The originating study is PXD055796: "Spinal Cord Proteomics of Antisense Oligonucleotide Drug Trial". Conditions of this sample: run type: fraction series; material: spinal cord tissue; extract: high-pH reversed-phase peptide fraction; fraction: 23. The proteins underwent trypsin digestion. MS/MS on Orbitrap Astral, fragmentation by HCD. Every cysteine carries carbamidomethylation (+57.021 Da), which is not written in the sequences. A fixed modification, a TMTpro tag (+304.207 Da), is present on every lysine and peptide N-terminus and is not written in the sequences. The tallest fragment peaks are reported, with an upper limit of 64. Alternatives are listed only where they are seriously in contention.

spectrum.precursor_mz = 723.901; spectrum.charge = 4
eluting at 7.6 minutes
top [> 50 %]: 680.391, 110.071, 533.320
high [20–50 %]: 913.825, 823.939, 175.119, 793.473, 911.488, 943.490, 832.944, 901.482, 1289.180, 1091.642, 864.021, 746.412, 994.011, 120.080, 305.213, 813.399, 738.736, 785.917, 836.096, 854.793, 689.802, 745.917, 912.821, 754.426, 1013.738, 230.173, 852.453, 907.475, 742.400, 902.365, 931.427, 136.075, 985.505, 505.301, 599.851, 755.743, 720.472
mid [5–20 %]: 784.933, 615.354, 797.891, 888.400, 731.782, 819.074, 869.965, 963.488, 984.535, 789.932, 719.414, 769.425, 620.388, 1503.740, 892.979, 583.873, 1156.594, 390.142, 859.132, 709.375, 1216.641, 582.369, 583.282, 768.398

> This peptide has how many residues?
Residue count: 20.

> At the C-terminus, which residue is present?
Arginine, R.

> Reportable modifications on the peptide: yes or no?
No reportable modification.

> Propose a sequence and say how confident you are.
VEFLLNAHSSKDEVQNAVQR
Estimated confidence: firm

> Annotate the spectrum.
H immonium at 110.07 | F immonium at 120.08 | y1 at 175.12 | tag ion at 305.21 | b2 at 533.32 | b3 at 680.39 | y10^2 at 745.92 | y10^2 M+1 at 746.41 | b15^3 at 769.43 | b4 at 793.47 | y12-H2O^2 at 823.94 | y12^2 at 832.94 | y13^2 at 901.48 | y8 at 943.49 | y15-NH3^2 at 985.51 | y15^2 at 994.01 | b7 at 1091.64

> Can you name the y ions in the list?
y1, y8, y10, y12, y13 and y15.

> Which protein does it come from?
Collagen alpha-3(VI) chain (COL6A3, P12111), residues 1282 to 1301.

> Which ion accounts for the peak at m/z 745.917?
mz=745.917; ion=y10^2; description=the last 10 residues (KDEVQNAVQR), charge 2+

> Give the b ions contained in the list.
b2, b3, b4, b7 and b15.